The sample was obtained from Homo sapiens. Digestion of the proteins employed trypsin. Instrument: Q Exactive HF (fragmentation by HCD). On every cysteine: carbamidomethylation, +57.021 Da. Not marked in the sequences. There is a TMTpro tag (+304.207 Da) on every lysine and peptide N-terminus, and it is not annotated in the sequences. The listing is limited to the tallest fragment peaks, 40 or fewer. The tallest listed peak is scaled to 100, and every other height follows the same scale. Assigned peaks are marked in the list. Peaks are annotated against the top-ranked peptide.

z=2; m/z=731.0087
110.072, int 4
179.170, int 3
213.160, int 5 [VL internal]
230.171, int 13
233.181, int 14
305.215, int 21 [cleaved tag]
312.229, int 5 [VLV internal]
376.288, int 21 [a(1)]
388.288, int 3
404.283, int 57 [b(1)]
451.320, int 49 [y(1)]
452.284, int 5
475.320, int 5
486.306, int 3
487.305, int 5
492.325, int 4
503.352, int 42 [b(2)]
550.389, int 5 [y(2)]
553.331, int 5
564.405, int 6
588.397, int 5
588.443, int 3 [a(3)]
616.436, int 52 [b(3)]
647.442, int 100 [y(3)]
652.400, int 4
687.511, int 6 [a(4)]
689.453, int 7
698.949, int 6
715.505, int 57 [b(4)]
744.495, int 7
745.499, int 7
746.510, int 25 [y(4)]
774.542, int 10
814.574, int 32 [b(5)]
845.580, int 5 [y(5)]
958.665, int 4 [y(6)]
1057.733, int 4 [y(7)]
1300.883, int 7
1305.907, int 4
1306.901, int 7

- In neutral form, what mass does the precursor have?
  The neutral mass is 1460.003 Da, from (m/z − 1.00728) × 2.

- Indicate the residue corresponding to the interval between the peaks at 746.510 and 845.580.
  Difference 99.070, in line with valine (V) (residue mass 99.068).

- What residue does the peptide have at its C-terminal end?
  K, lysine.

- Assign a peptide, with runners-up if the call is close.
  VVLVVPVK (99%)

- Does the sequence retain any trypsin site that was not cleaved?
  No.